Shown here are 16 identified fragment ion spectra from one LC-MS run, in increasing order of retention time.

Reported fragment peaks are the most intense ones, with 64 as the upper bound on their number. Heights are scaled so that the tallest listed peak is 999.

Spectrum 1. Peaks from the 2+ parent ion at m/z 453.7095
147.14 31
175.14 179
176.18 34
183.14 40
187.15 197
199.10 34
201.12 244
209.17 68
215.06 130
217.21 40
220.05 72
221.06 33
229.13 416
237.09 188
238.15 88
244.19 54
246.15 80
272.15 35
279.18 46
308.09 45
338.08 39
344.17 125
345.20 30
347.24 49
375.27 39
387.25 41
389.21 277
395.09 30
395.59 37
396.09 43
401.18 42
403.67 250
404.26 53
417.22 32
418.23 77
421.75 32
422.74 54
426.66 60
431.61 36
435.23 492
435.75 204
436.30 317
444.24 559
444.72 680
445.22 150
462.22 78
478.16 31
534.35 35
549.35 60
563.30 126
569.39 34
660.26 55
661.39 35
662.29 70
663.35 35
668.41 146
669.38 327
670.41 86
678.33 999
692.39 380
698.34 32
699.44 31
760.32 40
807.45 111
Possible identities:
1) VEDTDTAR (prob. 99%)
Formula: C35H59N11O17
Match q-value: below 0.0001
Neutral mass: 905.404 Da
Matched peaks:
- y1+, 175.14
- a2+, 201.12
- b2+, 229.13
- y2+, 246.15
- b3+, 344.17
- y3+, 347.24
- a4+, 417.22
- p-H2O++, 444.72
- y4+, 462.22
- y5+, 563.30
- y6-H2O+, 660.26
- y6+, 678.33
- y7+, 807.45

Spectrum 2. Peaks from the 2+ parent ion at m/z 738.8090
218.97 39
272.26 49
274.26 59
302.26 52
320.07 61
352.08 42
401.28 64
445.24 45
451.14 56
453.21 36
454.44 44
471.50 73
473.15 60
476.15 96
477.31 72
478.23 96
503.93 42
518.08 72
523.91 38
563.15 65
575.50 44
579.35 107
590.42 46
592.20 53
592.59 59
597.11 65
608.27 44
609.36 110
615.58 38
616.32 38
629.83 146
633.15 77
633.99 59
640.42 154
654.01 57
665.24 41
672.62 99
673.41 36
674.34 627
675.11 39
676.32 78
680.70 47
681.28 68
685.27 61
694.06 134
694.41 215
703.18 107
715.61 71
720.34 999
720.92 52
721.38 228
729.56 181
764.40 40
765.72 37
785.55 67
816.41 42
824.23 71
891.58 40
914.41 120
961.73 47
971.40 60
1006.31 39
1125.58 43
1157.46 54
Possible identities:
1) RGEAGGGEAEGGETEA (prob. 90%)
Formula: C56H89N19O28
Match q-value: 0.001
Neutral mass: 1475.603 Da
Matched peaks:
- y3-H2O+, 302.26
- b5-NH3+, 454.44
- b5+, 471.50
- b13++, 579.35
- b14++, 629.83
- y7-H2O+, 674.34
- b15++, 694.41
- b9+, 785.55
- b10+, 914.41

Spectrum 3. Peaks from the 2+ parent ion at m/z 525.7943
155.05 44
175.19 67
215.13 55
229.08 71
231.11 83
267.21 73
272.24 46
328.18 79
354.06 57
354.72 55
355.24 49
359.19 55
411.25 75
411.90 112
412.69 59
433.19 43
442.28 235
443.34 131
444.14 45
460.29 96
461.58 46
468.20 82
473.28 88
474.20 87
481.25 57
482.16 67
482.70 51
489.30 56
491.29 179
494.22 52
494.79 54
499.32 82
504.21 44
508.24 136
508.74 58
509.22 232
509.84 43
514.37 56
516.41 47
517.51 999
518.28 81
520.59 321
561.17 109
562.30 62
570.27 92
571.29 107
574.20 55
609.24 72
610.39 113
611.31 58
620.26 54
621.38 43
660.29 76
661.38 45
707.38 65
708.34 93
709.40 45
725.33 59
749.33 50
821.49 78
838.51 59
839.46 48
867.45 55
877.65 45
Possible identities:
1) VMIHQPLGR (prob. 98%)
Formula: C46H79N15O11S
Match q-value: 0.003
Neutral mass: 1049.574 Da
Matched peaks:
- y1+, 175.19
- y2-NH3+, 215.13
- b2+, 231.11
- y3-NH3+, 328.18
- y4+, 442.28
- b4+, 481.25
- y5+, 570.27
- b5+, 609.24
- y6+, 707.38

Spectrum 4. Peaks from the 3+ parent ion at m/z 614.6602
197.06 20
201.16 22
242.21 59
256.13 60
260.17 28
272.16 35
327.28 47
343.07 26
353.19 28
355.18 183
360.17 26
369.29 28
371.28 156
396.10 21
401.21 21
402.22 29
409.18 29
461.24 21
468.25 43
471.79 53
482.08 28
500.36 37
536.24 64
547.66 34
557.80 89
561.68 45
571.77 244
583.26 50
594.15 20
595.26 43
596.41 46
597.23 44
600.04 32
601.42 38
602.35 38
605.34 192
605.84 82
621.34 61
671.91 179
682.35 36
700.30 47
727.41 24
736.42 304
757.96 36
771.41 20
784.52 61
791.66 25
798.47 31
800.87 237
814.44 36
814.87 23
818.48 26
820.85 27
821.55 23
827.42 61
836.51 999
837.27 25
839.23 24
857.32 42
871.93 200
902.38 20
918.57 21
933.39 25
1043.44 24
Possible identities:
1) VAAEETVAEQPRPVAFK (prob. 99%)
Formula: C82H132N22O26
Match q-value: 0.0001
Neutral mass: 1840.959 Da
Matched peaks:
- b3+, 242.21
- b4+, 371.28
- b5+, 500.36
- y10++, 571.77
- b6+, 601.42
- y12++, 671.91
- y13++, 736.42
- b8+, 771.41
- y14++, 800.87
- y7+, 814.44
- y15++, 836.51
- y16++, 871.93

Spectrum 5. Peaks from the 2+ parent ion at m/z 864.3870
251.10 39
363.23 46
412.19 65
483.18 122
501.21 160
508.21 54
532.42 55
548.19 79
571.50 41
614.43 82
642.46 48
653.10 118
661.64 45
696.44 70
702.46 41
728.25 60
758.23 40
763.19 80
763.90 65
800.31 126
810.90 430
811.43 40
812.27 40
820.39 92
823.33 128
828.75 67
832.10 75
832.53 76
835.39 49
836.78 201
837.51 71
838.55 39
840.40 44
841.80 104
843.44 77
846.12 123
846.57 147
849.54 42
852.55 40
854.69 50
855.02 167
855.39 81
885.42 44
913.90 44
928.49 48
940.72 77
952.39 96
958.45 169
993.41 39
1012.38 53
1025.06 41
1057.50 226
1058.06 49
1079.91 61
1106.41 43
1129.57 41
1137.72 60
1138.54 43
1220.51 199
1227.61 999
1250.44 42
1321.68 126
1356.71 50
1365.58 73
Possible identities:
1) DYQTYVDETHLTDK (prob. 90%)
Formula: C75H110N18O29
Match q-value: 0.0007
Neutral mass: 1726.759 Da
Matched peaks:
- a2+, 251.10
- y3+, 363.23
- b4+, 508.21
- y6-H2O+, 696.44
- y7+, 843.44
- p-H2O++, 855.39
- b7+, 885.42
- y8+, 958.45
- y9+, 1057.50
- y10+, 1220.51
- y11+, 1321.68
- b11+, 1365.58

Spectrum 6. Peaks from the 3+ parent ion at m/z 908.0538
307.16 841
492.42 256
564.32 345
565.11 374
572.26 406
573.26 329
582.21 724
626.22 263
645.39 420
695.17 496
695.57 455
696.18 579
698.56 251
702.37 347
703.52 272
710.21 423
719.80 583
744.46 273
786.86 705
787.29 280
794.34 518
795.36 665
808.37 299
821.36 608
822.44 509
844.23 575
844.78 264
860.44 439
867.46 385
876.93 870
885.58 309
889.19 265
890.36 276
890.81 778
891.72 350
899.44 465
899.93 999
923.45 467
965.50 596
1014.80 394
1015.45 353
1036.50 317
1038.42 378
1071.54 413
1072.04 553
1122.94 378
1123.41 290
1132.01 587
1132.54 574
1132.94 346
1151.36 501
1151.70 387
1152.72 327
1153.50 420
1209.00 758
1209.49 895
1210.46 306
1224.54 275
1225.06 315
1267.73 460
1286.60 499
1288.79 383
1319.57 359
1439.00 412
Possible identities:
1) FGAGKEEEVQEDHDDLEVLC(cam)DC(cam)K (prob. 90%)
Formula: C112H172N30O45S2
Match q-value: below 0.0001
Neutral mass: 2721.140 Da
Matched peaks:
- y2+, 307.16
- b6-H2O+, 572.26
- y4+, 582.21
- y5+, 695.17
- y11++, 702.37
- y6+, 794.34
- b15++, 844.23
- y7+, 923.45
- b18++, 1014.80
- y8+, 1036.50
- y18-NH3++, 1123.41
- b20++ or y9+, 1151.36
- b21++, 1209.00
- b22++, 1288.79
- b12+, 1319.57

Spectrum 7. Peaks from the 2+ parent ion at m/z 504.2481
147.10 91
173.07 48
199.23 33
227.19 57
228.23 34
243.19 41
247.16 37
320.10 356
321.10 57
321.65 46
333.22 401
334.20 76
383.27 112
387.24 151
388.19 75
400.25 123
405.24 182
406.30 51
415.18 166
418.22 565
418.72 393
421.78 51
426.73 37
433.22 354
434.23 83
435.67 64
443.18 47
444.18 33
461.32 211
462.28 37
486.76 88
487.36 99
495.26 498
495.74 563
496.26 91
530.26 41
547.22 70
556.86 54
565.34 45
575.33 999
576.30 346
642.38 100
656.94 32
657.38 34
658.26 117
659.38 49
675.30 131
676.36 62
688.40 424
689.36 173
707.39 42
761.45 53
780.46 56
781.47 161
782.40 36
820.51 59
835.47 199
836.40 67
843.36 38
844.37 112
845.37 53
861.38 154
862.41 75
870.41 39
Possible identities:
1) GDFLNQWK (prob. 99%)
Formula: C47H66N12O13
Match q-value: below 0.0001
Neutral mass: 1006.482 Da
Matched peaks:
- y1+, 147.10
- b2+, 173.07
- b3+, 320.10
- y2+, 333.22
- a4+, 405.24
- b4-H2O+, 415.18
- y6++, 418.22
- b4+, 433.22
- b4+ M+1, 434.23
- y3-H2O+, 443.18
- y3+, 461.32
- y3+ M+1, 462.28
- p-H2O++, 495.74
- b5-NH3+, 530.26
- b5+, 547.22
- y4+, 575.33
- y4+ M+1, 576.30
- b6-H2O+, 657.38
- b6-NH3+, 658.26
- b6-NH3+ M+1, 659.38
- b6+, 675.30
- b6+ M+1, 676.36
- y5+, 688.40
- y5+ M+1, 689.36
- y6+, 835.47
- y6+ M+1, 836.40
- b7-H2O+, 843.36
- b7-NH3+, 844.37
- b7-NH3+ M+1, 845.37
- b7+, 861.38
- b7+ M+1, 862.41

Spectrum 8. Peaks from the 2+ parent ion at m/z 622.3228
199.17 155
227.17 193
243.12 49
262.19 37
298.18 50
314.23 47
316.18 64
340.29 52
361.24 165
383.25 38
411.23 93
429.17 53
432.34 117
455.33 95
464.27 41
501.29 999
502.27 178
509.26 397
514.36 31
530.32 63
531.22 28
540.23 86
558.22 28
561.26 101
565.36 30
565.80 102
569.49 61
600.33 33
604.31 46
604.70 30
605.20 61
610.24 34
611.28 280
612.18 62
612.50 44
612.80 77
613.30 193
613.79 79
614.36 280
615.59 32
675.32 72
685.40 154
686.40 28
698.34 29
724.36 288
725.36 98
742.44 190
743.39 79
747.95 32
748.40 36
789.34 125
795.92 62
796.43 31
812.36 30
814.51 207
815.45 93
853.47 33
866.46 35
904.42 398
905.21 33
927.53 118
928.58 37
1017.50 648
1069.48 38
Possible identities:
1) LLLDNNEAWR (prob. 99%)
Formula: C55H86N16O17
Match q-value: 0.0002
Neutral mass: 1242.631 Da
Matched peaks:
- a2+, 199.17
- b2+, 227.17
- b3+, 340.29
- y2+, 361.24
- y3+, 432.34
- b4+, 455.33
- y8++, 509.26
- y4+, 561.26
- y9++, 565.80
- b5+, 569.49
- p-H2O++, 613.30
- y5+, 675.32
- y6+, 789.34
- b7+, 812.36
- b8-NH3+, 866.46
- y7+, 904.42
- y8+, 1017.50
- b9+, 1069.48

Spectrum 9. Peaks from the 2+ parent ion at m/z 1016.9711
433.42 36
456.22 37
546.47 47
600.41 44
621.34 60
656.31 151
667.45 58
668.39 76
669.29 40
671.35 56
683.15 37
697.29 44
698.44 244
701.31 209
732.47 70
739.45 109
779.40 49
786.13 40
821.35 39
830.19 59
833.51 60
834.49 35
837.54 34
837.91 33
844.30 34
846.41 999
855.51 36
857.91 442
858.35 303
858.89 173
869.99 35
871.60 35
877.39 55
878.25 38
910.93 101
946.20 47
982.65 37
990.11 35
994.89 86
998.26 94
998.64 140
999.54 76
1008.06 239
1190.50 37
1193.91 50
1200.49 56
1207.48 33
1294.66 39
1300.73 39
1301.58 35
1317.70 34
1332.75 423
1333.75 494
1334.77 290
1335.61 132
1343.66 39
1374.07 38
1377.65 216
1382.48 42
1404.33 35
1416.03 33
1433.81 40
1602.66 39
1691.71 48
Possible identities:
1) VLEPGC(cam)PSC(cam)EATWLAQSK (prob. 90%)
Formula: C87H137N23O29S2
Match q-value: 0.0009
Neutral mass: 2031.928 Da
Matched peaks:
- y4+, 433.42
- y5+, 546.47
- b6+, 656.31
- y6+, 732.47
- y7+, 833.51
- y7+ M+1, 834.49
- y15++, 846.41
- y16++, 910.93
- p-H2O++, 1008.06
- b11+, 1200.49
- y12+, 1377.65
- y15+, 1691.71

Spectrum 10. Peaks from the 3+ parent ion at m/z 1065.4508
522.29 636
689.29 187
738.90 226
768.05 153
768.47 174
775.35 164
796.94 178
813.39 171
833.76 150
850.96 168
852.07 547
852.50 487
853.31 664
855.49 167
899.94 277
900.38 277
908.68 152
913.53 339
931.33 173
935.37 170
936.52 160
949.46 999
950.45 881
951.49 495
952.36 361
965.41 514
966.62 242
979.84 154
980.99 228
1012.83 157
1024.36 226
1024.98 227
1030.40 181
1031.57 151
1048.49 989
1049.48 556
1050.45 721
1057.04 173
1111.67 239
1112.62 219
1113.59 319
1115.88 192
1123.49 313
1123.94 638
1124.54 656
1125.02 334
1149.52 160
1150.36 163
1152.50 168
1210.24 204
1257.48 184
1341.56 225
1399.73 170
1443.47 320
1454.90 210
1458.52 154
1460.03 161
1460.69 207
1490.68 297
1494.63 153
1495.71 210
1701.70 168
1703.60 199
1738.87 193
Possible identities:
1) AGAC(cam)STC(cam)AGIVTSGTVDQSDGSFLDEDQM(ox)AK (prob. 90%)
Formula: C127H204N36O54S3
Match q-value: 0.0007
Neutral mass: 3193.331 Da
Matched peaks:
- y7+, 852.50
- b10-H2O+, 931.33
- b10+, 949.46
- y8+, 965.41
- y18++, 979.84
- b11-H2O+, 1030.40
- b11-H2O+ M+1, 1031.57
- b11+, 1048.49
- b11+ M+1, 1049.48
- b23++, 1115.88
- y21++, 1123.94
- b12+, 1149.52
- y13+, 1458.52
- y15+, 1701.70

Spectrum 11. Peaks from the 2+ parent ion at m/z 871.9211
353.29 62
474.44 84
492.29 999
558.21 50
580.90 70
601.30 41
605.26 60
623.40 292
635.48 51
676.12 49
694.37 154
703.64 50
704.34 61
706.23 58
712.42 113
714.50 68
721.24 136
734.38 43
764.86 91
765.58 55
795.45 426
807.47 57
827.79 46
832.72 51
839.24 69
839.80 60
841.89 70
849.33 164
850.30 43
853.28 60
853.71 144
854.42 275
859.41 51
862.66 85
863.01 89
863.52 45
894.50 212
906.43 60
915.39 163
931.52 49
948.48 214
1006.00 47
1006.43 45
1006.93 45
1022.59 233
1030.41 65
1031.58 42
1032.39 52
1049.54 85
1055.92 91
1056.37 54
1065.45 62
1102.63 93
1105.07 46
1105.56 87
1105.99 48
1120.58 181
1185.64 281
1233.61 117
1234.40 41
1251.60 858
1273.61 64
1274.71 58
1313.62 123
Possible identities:
1) DVSQQYQVTAMPTFK (prob. 99%)
Formula: C77H119N19O25S
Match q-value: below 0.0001
Neutral mass: 1741.828 Da
Matched peaks:
- y4+, 492.29
- b5+, 558.21
- y5-H2O+, 605.26
- y5+, 623.40
- y6+, 694.37
- b6-NH3+, 704.34
- y12-H2O++, 712.42
- y13++, 764.86
- y7+, 795.45
- b7+, 849.33
- b7+ M+1, 850.30
- p-H2O++, 863.01
- y8+, 894.50
- b8-NH3+, 931.52
- b8+, 948.48
- y9+, 1022.59
- b9+, 1049.54
- b10-H2O+, 1102.63
- b10+, 1120.58
- y10+, 1185.64
- b11-H2O+, 1233.61
- b11+, 1251.60
- y11+, 1313.62

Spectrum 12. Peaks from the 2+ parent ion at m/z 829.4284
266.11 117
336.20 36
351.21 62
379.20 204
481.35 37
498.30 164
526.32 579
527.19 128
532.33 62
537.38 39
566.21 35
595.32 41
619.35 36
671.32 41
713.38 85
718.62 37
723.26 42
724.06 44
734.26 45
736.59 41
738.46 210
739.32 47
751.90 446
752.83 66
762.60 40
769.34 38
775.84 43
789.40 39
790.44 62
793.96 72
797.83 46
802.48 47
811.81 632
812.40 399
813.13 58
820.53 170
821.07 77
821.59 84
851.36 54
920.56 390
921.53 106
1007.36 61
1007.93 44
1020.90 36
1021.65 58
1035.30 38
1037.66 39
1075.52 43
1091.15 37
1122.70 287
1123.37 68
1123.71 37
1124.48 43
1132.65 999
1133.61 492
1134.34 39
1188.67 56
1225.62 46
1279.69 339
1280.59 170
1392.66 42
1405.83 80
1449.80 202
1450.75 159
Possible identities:
1) AHGLFPDPEVALTYK (prob. 99%)
Formula: C78H116N18O22
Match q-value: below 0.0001
Neutral mass: 1656.842 Da
Matched peaks:
- b3+, 266.11
- a4+, 351.21
- b4+, 379.20
- a5+, 498.30
- b5+, 526.32
- b5+ M+1, 527.19
- b7+, 738.46
- b7+ M+1, 739.32
- y14++, 793.96
- p-H2O++, 820.53
- y8+, 920.56
- y8+ M+1, 921.53
- y10+, 1132.65
- y10+ M+1, 1133.61
- y11+, 1279.69
- y11+ M+1, 1280.59
- y13+, 1449.80
- y13+ M+1, 1450.75

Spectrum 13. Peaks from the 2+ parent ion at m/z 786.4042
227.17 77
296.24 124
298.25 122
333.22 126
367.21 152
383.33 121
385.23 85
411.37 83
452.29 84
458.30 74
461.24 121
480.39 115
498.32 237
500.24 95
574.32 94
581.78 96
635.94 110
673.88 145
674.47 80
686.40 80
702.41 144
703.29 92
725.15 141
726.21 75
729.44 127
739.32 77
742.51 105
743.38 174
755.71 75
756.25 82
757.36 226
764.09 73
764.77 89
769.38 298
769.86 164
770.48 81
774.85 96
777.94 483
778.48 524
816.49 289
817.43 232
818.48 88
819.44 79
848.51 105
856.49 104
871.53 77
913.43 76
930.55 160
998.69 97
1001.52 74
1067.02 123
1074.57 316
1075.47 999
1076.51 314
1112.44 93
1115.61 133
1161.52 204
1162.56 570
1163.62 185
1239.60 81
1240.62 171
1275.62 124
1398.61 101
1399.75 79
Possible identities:
1) DQLTNAINQLQGTR (prob. 90%)
Formula: C64H110N22O24
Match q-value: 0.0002
Neutral mass: 1570.794 Da
Matched peaks:
- b2-NH3+, 227.17
- y3+, 333.22
- b4+, 458.30
- y4+, 461.24
- y5+, 574.32
- y6+, 702.41
- b7-NH3+, 739.32
- b7+, 756.25
- y7+, 816.49
- b9+, 998.69
- b11+, 1239.60

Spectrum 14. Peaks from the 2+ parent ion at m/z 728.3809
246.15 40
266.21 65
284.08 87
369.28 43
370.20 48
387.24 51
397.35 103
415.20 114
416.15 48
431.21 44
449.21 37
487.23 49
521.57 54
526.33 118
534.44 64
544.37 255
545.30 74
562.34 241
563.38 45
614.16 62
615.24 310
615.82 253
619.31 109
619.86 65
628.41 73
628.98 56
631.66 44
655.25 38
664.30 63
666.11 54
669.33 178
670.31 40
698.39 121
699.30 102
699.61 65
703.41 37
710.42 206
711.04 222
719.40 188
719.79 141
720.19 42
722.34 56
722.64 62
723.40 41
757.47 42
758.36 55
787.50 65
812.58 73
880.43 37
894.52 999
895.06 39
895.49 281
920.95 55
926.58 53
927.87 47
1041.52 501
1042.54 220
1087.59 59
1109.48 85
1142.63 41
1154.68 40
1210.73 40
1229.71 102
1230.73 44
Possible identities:
1) VTTIFPQPYFSR (prob. 90%)
Formula: C70H102N16O18
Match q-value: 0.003
Neutral mass: 1454.747 Da
Matched peaks:
- b3-H2O+, 284.08
- a4+, 387.24
- b4-H2O+, 397.35
- b4+, 415.20
- b5-H2O+, 544.37
- b5+, 562.34
- b5+ M+1, 563.38
- y10-H2O++, 619.31
- y10++, 628.41
- y5+, 669.33
- y5+ M+1, 670.31
- p-H2O++, 719.40
- b7+, 787.50
- y7+, 894.52
- y8+, 1041.52
- y8+ M+1, 1042.54
- y9+, 1154.68

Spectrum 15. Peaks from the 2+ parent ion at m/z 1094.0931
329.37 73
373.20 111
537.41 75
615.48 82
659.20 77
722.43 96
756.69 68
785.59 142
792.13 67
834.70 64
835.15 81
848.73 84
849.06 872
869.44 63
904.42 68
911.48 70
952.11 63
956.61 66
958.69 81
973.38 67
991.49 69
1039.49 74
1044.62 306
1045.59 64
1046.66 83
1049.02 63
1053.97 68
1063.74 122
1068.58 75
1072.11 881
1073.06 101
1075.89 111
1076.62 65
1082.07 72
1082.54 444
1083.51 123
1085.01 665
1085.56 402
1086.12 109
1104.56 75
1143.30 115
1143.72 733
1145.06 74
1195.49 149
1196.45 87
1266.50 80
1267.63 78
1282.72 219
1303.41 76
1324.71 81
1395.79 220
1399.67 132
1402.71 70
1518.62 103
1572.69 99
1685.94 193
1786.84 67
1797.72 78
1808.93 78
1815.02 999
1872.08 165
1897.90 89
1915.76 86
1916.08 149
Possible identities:
1) VYVENGLLRPFNAVIETPR (prob. 99%)
Formula: C100H159N27O28
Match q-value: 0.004
Neutral mass: 2186.172 Da
Matched peaks:
- y3+, 373.20
- y5+, 615.48
- y7+, 785.59
- y14++, 792.13
- y15++, 849.06
- b17++, 958.69
- b9+, 1044.62
- b9+ M+1, 1045.59
- y9+, 1046.66
- p-H2O++, 1085.01
- y10+, 1143.72
- y11-NH3+, 1282.72
- y12-NH3+, 1395.79
- b12+, 1402.71
- b14+, 1572.69
- b15+, 1685.94
- y16-NH3+, 1808.93
- b16+, 1815.02
- b17-H2O+, 1897.90
- b17+, 1916.08

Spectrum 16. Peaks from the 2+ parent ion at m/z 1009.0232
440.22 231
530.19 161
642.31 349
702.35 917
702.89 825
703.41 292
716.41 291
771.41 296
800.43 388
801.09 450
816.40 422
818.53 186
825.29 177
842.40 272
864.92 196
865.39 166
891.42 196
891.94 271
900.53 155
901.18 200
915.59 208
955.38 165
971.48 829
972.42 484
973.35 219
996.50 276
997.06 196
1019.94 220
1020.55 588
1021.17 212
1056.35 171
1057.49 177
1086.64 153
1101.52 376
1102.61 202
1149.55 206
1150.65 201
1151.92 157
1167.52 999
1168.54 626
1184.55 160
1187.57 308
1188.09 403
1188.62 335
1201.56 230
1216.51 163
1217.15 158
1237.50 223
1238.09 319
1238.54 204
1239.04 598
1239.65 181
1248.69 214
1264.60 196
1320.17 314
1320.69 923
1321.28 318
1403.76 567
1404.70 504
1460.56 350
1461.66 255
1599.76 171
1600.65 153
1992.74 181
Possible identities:
1) IAVIENEFGEVGVDDALVK (prob. 90%)
Formula: C90H145N21O31
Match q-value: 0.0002
Neutral mass: 2016.032 Da
Matched peaks:
- y8+, 816.40
- y9+, 915.59
- b9-H2O+, 955.38
- y11+, 1101.52
- b11-NH3+, 1184.55
- b11+, 1201.56
- y12+, 1248.69

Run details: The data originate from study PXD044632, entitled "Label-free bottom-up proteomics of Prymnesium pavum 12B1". The analysed material came from Prymnesium parvum. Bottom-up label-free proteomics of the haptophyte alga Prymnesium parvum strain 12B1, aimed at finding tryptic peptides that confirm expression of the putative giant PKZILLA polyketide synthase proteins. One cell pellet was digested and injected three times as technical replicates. The sample: strain: 12B1; material: lyophilized cell pellet; extract: tryptic peptides (urea/SDS lysate). Proteins were digested with trypsin. How were the spectra acquired? On Orbitrap Fusion, using CID. Fragment tolerance: 0.5 m/z.